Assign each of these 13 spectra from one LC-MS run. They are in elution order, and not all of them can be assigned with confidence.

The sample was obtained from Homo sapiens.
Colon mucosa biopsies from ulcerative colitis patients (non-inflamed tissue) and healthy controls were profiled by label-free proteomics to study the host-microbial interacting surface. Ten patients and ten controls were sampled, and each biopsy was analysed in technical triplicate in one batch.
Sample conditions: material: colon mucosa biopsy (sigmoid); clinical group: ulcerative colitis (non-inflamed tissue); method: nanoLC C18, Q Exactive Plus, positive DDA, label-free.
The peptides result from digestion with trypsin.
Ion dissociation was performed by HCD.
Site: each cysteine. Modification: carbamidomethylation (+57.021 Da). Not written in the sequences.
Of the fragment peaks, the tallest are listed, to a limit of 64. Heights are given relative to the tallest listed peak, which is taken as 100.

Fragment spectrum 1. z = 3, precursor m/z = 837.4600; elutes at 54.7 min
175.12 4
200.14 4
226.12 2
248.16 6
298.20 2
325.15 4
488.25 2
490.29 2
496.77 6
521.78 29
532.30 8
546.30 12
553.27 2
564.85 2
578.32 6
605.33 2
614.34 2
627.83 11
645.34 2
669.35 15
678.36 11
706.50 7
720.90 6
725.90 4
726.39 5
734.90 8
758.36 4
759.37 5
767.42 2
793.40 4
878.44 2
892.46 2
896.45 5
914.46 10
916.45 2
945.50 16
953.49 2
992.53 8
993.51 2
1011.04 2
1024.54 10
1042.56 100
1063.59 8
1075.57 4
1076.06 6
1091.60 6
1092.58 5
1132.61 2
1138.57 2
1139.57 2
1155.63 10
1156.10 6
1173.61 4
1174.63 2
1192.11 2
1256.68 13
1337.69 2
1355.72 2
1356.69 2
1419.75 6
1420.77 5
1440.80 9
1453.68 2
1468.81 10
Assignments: y2 248.16 | y4 490.29 | y5 605.33 | y8 945.50 | y9 1042.56 | y9++ 521.78 | y10 1155.63 | y10++ 578.32 | y11 1256.68 | y12 1419.75 | y20++ 1156.10 | b2 200.14 | b7 767.42 | b9 992.53 | b9++ 496.77 | b10 1091.60 | b10++ 546.30 | b11++ 627.83 | b12 1355.72 | b12++ 678.36 | b13 1468.81 | b13++ 734.90 | b18++ 1011.04 | b19++ 1075.57 | y9-H2O 1024.54 | b9-NH3++ 488.25 | b12-H2O 1337.69 | b12-H2O++ 669.35 | b13-H2O++ 725.90 | b13-NH3++ 726.39 | b21-H2O++ 1173.61 | a13 1440.80 | int. QP 226.12
Match: AKGQPREPQVYTLPPSRDELTK 0.90
Precursor mass error: +11.7 ppm | Intensity explained: 75%

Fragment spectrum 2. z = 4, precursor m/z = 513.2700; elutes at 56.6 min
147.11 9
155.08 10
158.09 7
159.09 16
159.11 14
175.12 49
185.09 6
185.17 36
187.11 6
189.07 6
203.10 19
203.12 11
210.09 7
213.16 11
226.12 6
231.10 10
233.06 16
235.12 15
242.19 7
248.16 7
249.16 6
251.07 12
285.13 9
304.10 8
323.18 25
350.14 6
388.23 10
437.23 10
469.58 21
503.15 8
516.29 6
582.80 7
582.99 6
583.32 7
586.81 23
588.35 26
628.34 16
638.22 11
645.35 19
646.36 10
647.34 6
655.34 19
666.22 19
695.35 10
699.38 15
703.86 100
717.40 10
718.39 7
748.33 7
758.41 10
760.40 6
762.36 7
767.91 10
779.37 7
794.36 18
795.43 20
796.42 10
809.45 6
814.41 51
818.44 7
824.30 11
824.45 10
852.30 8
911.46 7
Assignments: y1 175.12 | y4++ 323.18 | y8++ 586.81 | y9++ 655.34 | y9+++ 437.23 | y10++ 703.86 | y10+++ 469.58 | y11++ 767.91 | y12++ 824.45 | y13+++ 582.99 | b3 304.10 | y1-NH3 158.09 | y10-NH3++ 695.35 | Imm-W 159.09
Match: N[+0.9840]GMVLKPHFHKDWQRR 0.99
Precursor mass error: +1.4 ppm | Intensity explained: 35%

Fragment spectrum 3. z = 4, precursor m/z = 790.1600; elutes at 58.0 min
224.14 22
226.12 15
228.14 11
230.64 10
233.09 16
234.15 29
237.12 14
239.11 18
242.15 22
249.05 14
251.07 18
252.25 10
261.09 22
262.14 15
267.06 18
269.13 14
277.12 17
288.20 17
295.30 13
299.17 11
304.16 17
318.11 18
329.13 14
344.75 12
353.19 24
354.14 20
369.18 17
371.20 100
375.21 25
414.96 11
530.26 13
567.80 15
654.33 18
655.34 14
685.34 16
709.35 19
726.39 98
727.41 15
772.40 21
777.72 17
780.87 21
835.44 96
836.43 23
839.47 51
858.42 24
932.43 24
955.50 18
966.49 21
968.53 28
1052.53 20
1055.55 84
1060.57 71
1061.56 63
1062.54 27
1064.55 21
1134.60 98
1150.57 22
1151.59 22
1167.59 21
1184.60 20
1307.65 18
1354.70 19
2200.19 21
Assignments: y2 234.15 | y3 371.20 | y6 726.39 | y7 839.47 | y8 968.53 | y9 1055.55 | b2 242.15 | y6-NH3 709.35 | b2-H2O 224.14 | b3-NH3 353.19 | b9-NH3 1151.59 | b14-NH3++ 858.42 | b19-H2O++ 1150.57 | int. GLQ 299.17
Match: QLQQQREEKEQHGLQLQSEINQLHSK with an M+1 precursor 0.55 / QLQQQREEKEQHGLQLQ[+0.9840]SEINQLHSK 0.15
Either deamidation, or the instrument picked a heavier isotope.

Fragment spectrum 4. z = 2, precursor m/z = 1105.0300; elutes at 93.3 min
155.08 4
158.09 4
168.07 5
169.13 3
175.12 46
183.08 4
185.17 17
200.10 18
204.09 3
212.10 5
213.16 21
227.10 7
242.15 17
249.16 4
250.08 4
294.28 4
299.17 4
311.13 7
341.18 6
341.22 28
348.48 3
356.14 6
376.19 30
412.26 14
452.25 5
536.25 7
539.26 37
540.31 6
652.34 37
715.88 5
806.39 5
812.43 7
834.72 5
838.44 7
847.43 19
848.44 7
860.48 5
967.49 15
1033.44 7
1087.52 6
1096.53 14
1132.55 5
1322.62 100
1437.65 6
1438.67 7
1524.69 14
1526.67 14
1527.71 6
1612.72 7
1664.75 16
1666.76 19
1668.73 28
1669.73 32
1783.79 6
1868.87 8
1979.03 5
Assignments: y1 175.12 | y3 376.19 | y4 539.26 | y5 652.34 | y7 838.44 | y8 967.49 | y9 1096.53 | y11 1322.62 | y12 1437.65 | y13 1524.69 | y15 1668.73 | b2 213.16 | b3 341.22 | b4 412.26 | b5 540.31 | y1-NH3 158.09 | a2 185.17 | int. QA 200.10 | int. PE 227.10 | int. LQ 242.15 | int. PEE 356.14 | y15 isotope 1669.73
Match: VLQAQGSSDPEEESVLYSNR with an M+1 precursor 0.90
Intensity explained: 69%

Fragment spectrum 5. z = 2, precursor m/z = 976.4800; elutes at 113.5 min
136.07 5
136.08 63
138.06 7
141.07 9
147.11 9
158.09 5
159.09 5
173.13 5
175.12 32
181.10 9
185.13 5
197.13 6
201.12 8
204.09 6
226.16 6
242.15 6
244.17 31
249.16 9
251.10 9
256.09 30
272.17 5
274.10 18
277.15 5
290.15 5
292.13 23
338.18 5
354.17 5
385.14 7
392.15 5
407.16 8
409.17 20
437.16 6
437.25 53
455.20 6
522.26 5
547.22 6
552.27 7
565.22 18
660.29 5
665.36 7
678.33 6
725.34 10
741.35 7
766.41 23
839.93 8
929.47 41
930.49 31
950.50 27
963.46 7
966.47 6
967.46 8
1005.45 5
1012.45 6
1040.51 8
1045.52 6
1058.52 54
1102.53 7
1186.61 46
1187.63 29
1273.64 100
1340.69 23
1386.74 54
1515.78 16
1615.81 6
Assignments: y1 175.12 | y2 338.18 | y3 437.25 | y4 552.27 | y5 665.36 | y6 766.41 | y7 929.47 | y8 1058.52 | y9 1186.61 | y10 1273.64 | y11 1386.74 | b3 274.10 | b4 437.16 | b5 565.22 | y1-NH3 158.09 | y8-H2O 1040.51 | b2-H2O 141.07 | b3-H2O 256.09 | b5-H2O 547.22 | b6-H2O 660.29 | b9-NH3 1005.45 | a4 409.17 | precursor-NH3++ 967.46 | int. LS-CO 173.13 | int. LS 201.12 | int. QL 242.15 | int. YQ 292.13 | int. DYQ 407.16 | Imm-Y 136.08
Match: GTDYQLSKEYTLDVYR with an M+1 precursor 0.90
Intensity explained: 66%

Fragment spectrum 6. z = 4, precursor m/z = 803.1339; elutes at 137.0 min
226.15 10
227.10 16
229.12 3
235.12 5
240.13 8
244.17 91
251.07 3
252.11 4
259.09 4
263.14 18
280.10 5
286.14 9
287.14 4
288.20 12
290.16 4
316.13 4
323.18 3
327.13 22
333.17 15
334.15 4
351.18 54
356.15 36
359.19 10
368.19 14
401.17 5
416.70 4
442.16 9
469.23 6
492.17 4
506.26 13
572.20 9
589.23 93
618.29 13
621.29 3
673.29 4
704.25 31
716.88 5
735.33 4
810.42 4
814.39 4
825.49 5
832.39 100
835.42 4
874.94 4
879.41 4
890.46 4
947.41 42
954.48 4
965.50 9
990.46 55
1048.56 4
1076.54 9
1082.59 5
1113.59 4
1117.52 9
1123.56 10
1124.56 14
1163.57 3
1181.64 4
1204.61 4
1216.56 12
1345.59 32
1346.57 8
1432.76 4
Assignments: y2 244.17 | y3 359.19 | y4 506.26 | y5 621.29 | y6 735.33 | y7 832.39 | y7++ 416.70 | y8 947.41 | y10 1117.52 | b3 351.18 | b10 1076.54 | b13 1432.76 | b13++ 716.88 | y2-H2O 226.15 | b3-H2O 333.17 | b3-NH3 334.15 | a3 323.18 | a10 1048.56 | int. EV 229.12 | int. HP 235.12 | int. NH 252.11 | int. EE 259.09 | int. DGL 286.14 | int. WE 316.13 | int. DPN 327.13 | int. DGLD 401.17 | int. DPND 442.16 | int. PNDFD 589.23
Match: VNHPGSKDQLKEVWEETDGLDPNDFDPK 0.90
Precursor mass error: +3.6 ppm | Intensity explained: 59%

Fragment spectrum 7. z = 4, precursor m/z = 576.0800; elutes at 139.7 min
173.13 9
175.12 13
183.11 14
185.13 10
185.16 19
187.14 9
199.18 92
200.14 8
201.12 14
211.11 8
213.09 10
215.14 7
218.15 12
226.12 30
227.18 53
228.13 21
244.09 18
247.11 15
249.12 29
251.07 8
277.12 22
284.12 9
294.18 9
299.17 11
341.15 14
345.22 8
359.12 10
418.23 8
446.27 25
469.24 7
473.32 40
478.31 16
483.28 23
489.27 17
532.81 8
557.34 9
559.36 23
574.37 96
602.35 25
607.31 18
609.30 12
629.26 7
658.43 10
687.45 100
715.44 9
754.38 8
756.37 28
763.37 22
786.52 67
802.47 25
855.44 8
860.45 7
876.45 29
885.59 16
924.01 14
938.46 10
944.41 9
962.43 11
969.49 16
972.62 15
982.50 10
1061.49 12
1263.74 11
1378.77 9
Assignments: y4 473.32 | y5 574.37 | y6 687.45 | y7 786.52 | y8 885.59 | y9 972.62 | y12 1263.74 | y13 1378.77 | y17++ 924.01 | b2 227.18 | y3-NH3++ 200.14 | y5-NH3 557.34 | y9-NH3++ 478.31 | a2 199.18 | int. IT-CO 187.14 | int. IT 215.14 | int. PQ 226.12 | int. LN 228.13 | int. QD 244.09 | int. PQD 341.15 | int. PQDK 469.24
Match: ILLNPQDKDGSFSVVITGLRK with an M+1 precursor 0.70 / ILLN[+0.9840]PQDKDGSFSVVITGLRK 0.20
Either deamidation, or the instrument picked a heavier isotope.

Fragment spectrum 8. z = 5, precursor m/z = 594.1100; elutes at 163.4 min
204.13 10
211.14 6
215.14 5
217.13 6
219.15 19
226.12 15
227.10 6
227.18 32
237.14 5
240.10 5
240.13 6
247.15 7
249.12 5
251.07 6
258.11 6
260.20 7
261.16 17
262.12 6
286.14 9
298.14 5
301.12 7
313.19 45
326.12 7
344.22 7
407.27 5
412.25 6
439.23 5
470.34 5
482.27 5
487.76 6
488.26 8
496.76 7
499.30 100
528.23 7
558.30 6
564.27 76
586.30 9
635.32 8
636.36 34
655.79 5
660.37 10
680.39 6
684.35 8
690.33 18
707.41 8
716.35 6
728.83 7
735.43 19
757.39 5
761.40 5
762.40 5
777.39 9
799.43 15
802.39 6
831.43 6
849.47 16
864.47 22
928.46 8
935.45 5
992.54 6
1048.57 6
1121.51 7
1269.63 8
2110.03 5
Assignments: y4 499.30 | y5 636.36 | y6 735.43 | y7 864.47 | y8 992.54 | y8++ 496.76 | b4 439.23 | b5 586.30 | b7 799.43 | b11 1269.63 | b11++ 635.32 | b13++ 757.39 | y4-NH3 482.27 | y8-H2O++ 487.76 | b9-H2O++ 488.26 | a5 558.30
Match: SITHFGRPPFEPFFNSLQEVHPQVR 0.90
Precursor mass error: +5.0 ppm | Intensity explained: 35%

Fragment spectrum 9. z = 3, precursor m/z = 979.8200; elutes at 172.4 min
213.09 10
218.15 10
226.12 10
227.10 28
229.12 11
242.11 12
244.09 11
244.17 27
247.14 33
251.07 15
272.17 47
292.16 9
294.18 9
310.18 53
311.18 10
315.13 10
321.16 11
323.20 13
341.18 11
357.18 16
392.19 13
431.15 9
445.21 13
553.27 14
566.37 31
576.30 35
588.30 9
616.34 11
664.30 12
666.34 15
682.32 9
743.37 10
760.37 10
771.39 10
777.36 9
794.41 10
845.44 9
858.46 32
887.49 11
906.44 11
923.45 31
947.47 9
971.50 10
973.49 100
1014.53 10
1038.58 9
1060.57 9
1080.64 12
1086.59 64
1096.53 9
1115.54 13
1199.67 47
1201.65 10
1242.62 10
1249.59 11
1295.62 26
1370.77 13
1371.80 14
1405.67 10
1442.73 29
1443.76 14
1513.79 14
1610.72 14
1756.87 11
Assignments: y2 310.18 | y4 553.27 | y5 666.34 | y6 794.41 | y7 923.45 | y10 1295.62 | b6 616.34 | b8 858.46 | b9 973.49 | b10 1086.59 | b11 1199.67 | b14 1513.79 | b16 1756.87 | y2-H2O 292.16 | y11-H2O 1405.67 | b3-H2O 242.11 | b4-H2O 341.18 | int. DL 229.12 | int. QD 244.09 | int. QDA 315.13 | int. LQD 357.18
Match: SATVTRLEDLLQDAQDEKEQLNEYK with an M+1 precursor 0.60 / SATVTRLEDLLQDAQ[+0.9840]DEKEQLNEYK 0.30
Either deamidation, or the instrument picked a heavier isotope.

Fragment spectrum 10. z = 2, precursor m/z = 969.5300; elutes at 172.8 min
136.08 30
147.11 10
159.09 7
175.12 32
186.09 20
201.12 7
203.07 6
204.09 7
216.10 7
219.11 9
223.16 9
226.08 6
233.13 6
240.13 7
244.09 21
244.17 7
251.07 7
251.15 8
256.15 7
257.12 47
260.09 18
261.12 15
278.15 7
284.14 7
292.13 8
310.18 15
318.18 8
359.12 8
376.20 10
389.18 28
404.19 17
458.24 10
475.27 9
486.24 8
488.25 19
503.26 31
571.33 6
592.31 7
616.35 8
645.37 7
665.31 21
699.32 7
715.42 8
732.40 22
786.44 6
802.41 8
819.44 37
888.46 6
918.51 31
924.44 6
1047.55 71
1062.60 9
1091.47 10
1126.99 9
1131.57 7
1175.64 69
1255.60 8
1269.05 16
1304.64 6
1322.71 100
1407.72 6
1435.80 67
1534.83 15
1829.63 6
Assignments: y1 175.12 | y6 645.37 | y7 732.40 | y8 819.44 | y9 918.51 | y10 1047.55 | y11 1175.64 | y12 1322.71 | y13 1435.80 | b2 186.09 | b3 257.12 | b4 404.19 | b5 503.26 | b6 616.35 | y8-NH3 802.41 | b5-NH3 486.24 | a4 376.20 | a5 475.27 | int. TN 216.10 | int. AF 219.11 | int. AFV 318.18
Match: GQAFVIFKEVSSATNALR 0.99
Precursor mass error: +4.3 ppm | Intensity explained: 59%

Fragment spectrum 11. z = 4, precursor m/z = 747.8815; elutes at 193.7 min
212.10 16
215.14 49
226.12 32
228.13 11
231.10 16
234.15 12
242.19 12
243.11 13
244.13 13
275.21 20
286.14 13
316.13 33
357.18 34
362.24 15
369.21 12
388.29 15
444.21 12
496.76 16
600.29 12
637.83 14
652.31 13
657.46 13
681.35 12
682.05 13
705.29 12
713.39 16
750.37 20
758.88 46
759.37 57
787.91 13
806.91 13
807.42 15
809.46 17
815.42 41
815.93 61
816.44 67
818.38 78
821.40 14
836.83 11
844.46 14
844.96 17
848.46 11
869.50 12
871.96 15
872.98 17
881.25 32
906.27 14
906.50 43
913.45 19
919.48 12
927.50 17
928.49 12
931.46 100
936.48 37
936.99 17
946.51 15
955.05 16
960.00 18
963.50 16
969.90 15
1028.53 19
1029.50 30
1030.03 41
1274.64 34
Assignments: y2 234.15 | y3 362.24 | y7 809.46 | y8 946.51 | y11 1274.64 | y11++ 637.83 | y13++ 758.88 | y14++ 815.42 | y15++ 871.96 | y16++ 936.48 | b7 705.29 | b8 818.38 | b9 931.46 | y8-H2O 928.49 | y13-NH3++ 750.37 | y14-NH3++ 806.91 | b9-H2O 913.45
Match: SMGGKEDLIWELLNQAQEHFGKDKSK 0.90
Precursor mass error: +5.3 ppm | Intensity explained: 33%

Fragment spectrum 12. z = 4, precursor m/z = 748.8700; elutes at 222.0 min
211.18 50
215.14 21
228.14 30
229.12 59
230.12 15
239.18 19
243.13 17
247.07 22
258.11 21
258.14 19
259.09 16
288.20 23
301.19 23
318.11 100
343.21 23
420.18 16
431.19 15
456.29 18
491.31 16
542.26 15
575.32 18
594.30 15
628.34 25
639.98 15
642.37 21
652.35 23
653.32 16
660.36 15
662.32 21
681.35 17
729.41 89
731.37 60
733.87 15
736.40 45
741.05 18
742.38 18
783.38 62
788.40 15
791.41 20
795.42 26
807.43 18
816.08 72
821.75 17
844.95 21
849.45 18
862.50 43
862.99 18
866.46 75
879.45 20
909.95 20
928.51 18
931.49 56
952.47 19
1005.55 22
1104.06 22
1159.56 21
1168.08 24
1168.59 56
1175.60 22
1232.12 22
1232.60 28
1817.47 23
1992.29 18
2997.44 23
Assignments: y3 343.21 | y4 456.29 | y5 642.37 | y6 729.41 | y7 866.46 | y18++ 1168.08 | y19++ 1232.12 | y19+++ 821.75 | b3 318.11 | b4 431.19 | y18-NH3++ 1159.56 | b15-NH3++ 909.95
Match: AMDLVQEEFLQRLDFYQHSWLPAR 0.90
Precursor mass error: -6.4 ppm | Intensity explained: 25%

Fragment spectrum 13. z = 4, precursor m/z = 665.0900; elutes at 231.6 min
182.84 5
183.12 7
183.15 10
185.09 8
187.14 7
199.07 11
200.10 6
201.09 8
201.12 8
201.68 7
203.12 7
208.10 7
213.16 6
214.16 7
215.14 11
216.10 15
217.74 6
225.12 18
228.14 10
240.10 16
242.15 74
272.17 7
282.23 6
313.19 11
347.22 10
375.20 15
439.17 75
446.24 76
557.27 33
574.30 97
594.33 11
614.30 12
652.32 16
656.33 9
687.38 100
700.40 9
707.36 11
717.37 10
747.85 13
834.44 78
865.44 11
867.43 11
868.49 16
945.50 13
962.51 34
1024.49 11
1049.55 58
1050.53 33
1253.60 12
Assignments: y3 375.20 | y4 446.24 | y5 574.30 | y6 687.38 | y7 834.44 | y8 962.51 | y9 1049.55 | b2 242.15 | b3 313.19 | b13++ 747.85 | y5-NH3 557.27 | b2-NH3 225.12 | b6-H2O 614.30 | a2 214.16 | int. QA 200.10 | int. AE 201.09 | int. IS 201.12 | int. SQ 216.10
Match: IQASTMAFKQMEQISQFLQAAER with an M+1 precursor 0.90
Intensity explained: 63%